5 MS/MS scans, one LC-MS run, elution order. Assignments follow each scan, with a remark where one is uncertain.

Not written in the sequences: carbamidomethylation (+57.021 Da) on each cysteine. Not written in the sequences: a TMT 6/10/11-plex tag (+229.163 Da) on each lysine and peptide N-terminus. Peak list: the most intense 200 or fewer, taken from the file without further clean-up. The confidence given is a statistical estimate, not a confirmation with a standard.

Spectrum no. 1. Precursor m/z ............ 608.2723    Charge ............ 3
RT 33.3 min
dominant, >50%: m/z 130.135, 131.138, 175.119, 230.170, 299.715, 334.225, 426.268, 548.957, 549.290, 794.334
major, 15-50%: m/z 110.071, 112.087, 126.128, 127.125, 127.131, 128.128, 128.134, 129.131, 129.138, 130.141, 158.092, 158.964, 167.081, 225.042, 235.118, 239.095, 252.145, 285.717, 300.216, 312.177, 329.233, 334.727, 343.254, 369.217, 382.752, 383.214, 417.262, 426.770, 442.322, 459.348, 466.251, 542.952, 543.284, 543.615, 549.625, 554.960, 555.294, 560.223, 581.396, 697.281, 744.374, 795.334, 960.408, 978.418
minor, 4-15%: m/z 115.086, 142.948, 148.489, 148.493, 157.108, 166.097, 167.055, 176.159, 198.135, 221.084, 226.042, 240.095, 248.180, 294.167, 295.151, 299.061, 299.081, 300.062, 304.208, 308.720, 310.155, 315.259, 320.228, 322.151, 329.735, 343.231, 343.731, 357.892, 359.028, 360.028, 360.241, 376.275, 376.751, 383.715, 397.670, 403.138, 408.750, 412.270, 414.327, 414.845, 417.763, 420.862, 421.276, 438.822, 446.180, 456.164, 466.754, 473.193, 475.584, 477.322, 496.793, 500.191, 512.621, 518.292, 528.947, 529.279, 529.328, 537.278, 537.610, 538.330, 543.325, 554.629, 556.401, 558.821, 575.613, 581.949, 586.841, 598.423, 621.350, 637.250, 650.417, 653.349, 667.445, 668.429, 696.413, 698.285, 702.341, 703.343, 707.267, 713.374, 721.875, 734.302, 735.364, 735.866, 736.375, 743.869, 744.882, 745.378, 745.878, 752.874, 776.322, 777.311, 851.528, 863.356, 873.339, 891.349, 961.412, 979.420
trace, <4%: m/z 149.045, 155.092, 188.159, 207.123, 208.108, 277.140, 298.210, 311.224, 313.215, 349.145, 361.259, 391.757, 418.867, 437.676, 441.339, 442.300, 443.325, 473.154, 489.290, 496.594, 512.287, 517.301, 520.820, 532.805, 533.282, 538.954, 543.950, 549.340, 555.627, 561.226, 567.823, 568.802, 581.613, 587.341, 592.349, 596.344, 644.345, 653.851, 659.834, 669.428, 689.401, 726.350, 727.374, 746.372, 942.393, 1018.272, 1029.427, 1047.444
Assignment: LVRS[Phospho]PSPHS[Phospho]CHR via the M+1 peak
ID confidence: toss-up
Also possible: LVRSPS[Phospho]PHS[Phospho]CHR via the M+1 peak [long shot]; LVRS[Phospho]PS[Phospho]PHSCHR via the M+1 peak [long shot]
Too few site-determining ions to place the modification firmly.
Labelled peaks for the first candidate:
- Imm-H, 110.071
- Imm-R-NH3, 112.087
- reporter ion, 126.128
- reporter ion, 127.125
- reporter ion, 127.131
- reporter ion, 128.128
- reporter ion, 128.134
- reporter ion, 129.131
- reporter ion, 129.138
- reporter ion, 130.135
- reporter ion, 130.141
- reporter ion, 131.138
- y1-H2O, 157.108
- y1-NH3, 158.092
- y1, 175.119
- cleaved tag, 230.170
- y2-H2O, 294.167
- y2-NH3, 295.151
- b3++, 299.715
- b3++ M+1, 300.216
- y2, 312.177
- a1, 315.259
- internal SPH, 322.151
- b4-H3PO4++, 334.225
- b4-H3PO4++ M+1, 334.727
- b1, 343.254
- b5-H3PO4++, 382.752
- b4++, 383.214
- b4++ M+1, 383.715
- a2, 414.327
- b6-H3PO4++, 426.268
- b6-H3PO4++ M+1, 426.770
- b2, 442.322
- b2 M+1, 443.325
- b6-H2O++, 466.251
- b6-H2O++ M+1, 466.754
- b8-H3PO4++, 543.325
- b3-NH3, 581.396
- b3, 598.423
- b4-H3PO4, 667.445
- b6-H3PO4, 851.528

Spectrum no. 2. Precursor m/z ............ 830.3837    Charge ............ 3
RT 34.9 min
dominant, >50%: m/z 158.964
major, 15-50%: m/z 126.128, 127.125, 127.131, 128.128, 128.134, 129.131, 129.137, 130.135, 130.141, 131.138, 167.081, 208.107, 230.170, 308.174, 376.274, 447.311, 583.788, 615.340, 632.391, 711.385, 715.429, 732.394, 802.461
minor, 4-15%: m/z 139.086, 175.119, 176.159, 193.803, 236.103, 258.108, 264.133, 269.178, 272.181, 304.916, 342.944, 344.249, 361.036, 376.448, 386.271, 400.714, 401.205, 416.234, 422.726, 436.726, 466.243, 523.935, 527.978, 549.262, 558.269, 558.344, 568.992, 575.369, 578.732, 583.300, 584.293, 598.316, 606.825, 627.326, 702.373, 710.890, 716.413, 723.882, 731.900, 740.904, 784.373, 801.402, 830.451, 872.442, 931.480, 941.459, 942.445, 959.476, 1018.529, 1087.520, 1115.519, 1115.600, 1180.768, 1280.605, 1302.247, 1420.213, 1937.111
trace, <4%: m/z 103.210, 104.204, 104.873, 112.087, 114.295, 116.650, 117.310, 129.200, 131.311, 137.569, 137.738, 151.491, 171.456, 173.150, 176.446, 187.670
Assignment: RNDGQ[Deamidated]AS[Phospho]SSPPSESM[Oxidation]GQAK
ID confidence: very likely
Monoisotopic mass: 2488.1307 Da | Precursor error: -0.6 ppm
Labelled peaks:
- Imm-R-NH3, 112.087
- reporter ion, 126.128
- reporter ion, 127.125
- reporter ion, 127.131
- reporter ion, 128.128
- reporter ion, 128.134
- reporter ion, 129.131
- reporter ion, 129.137
- reporter ion, 130.135
- reporter ion, 130.141
- reporter ion, 131.138
- cleaved tag, 230.170
- internal GQ[Deamidated]A, 258.108
- b3++, 308.174
- y1, 376.274
- b1, 386.271
- b5++, 401.205
- b6++, 436.726
- y2, 447.311
- b9-H3PO4++, 558.269
- y3-NH3, 558.344
- y3, 575.369
- b3-NH3, 598.316
- b3, 615.340
- y4, 632.391
- y5-CH4SO, 715.429
- b5-NH3, 784.373
- b5, 801.402
- y6-CH4SO, 802.461
- b6, 872.442
- b7-H3PO4, 941.459
- y8-CH4SO, 1018.529
- b9-H3PO4, 1115.519

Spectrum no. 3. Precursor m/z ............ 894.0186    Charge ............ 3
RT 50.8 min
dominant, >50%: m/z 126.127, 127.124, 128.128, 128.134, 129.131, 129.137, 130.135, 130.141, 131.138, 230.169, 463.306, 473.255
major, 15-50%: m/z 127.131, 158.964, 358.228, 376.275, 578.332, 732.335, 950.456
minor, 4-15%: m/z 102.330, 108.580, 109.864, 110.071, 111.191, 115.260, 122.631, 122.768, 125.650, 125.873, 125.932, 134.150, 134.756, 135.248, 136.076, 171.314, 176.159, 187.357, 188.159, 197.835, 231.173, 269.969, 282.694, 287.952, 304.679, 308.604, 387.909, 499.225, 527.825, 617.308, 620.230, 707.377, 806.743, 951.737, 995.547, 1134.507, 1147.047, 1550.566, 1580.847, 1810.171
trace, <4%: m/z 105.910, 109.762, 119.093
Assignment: QN[Deamidated]GS[Phospho]NDS[Phospho]DRYSDNEEDSK via the M+1 peak
ID confidence: very likely
Monoisotopic mass: 2678.0424 Da
Labelled peaks:
- reporter ion, 126.127
- reporter ion, 127.124
- reporter ion, 127.131
- reporter ion, 128.128
- reporter ion, 128.134
- reporter ion, 129.131
- reporter ion, 129.137
- reporter ion, 130.135
- reporter ion, 130.141
- reporter ion, 131.138
- Imm-Y, 136.076
- cleaved tag, 230.169
- cleaved tag M+1, 231.173
- b1, 358.228
- y1, 376.275
- y2, 463.306
- b2, 473.255
- y3, 578.332
- y4, 707.377
- y6, 950.456
- y8-H2O, 1134.507

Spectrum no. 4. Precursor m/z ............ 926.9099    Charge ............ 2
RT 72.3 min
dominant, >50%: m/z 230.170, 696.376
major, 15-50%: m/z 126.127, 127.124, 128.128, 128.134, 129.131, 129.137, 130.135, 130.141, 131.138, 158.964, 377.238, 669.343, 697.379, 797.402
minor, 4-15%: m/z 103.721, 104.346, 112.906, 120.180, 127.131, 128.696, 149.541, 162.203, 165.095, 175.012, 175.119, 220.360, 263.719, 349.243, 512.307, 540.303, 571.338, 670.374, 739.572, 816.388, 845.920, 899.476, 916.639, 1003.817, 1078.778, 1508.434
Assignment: FYEQM[Oxidation]N[Deamidated]GPVAGAS[Phospho]R
ID confidence: likely
Also possible: FYEQM[Oxidation]NGPVAGAS[Phospho]R via the M+1 peak [long shot]
A deamidated peptide is hard to tell from a heavier isotope of the unmodified one.
Labelled peaks for the first candidate:
- reporter ion, 126.127
- reporter ion, 127.124
- reporter ion, 127.131
- reporter ion, 128.128
- reporter ion, 128.134
- reporter ion, 129.131
- reporter ion, 129.137
- reporter ion, 130.135
- reporter ion, 130.141
- reporter ion, 131.138
- y1, 175.119
- cleaved tag, 230.170
- a1, 349.243
- b1, 377.238
- a2, 512.307
- b2, 540.303
- b3, 669.343
- y8-H3PO4, 696.376
- y8-H3PO4 M+1, 697.379
- b4, 797.402

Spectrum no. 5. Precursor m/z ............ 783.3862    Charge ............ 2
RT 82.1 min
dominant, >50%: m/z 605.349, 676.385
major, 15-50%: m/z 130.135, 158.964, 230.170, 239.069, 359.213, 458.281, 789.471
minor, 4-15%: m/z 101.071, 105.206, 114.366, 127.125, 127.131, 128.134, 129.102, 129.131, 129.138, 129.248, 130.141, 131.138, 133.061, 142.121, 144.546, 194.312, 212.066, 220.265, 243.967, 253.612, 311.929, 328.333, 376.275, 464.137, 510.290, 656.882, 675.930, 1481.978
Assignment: EVFAIQETN[Deamidated]GNN
ID confidence: toss-up
Also possible: EVFAIQETNGN[Deamidated]N [long shot]; EVFAIQETNGNN via the M+1 peak [long shot]; EVFAIQETNGNN[Deamidated] [long shot]
A deamidated peptide is hard to tell from a heavier isotope of the unmodified one.
Labelled peaks for the first candidate:
- Imm-Q, 101.071
- reporter ion, 127.125
- reporter ion, 127.131
- reporter ion, 128.134
- reporter ion, 129.131
- reporter ion, 129.138
- reporter ion, 130.135
- reporter ion, 130.141
- reporter ion, 131.138
- y1, 133.061
- cleaved tag, 230.170
- b1, 359.213
- b2, 458.281
- b3, 605.349
- b4, 676.385
- b5, 789.471

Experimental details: The sample is from Homo sapiens. SDS lysis, FASP tryptic digestion, C18 desalting, TMT 10plex labelling, pooling, off-line high-pH reversed-phase fractionation (12 fractions), TiO2 phosphopeptide enrichment; nanoLC-MS/MS on Orbitrap Fusion Lumos. Experimental condition: material: EBV-immortalized B cells (peripheral blood and tumor-associated); extract: TiO2 phosphopeptide enrichment; fraction: 9. Peptides were generated by digestion with trypsin. Instrument: Orbitrap Fusion Lumos, HCD.